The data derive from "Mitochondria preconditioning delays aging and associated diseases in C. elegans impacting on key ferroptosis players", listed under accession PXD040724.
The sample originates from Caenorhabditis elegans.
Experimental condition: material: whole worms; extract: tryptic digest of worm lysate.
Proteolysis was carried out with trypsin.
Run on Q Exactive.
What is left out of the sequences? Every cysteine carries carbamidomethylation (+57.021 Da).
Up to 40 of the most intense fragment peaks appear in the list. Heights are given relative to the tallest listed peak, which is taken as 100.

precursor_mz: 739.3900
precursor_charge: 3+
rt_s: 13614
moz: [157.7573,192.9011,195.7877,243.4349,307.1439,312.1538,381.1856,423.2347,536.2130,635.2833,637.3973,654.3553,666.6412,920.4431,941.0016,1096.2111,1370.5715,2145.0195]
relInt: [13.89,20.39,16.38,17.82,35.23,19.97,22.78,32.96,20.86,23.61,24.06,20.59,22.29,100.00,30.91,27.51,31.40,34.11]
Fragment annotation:
m/z 307.1439: y2+
m/z 536.2130: y4+
m/z 635.2833: y5+
m/z 920.4431: y8+
m/z 654.3553: b6+
Proposed peptides:
1) SPINIESLLDTITALVNDCK (prob. 90%)
Mods: only the fixed ones | Error: +3.4 ppm | Share of listed intensity explained: 39% | Bond coverage: 5 of 19 | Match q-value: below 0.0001 | Neutral mass: 2215.148 Da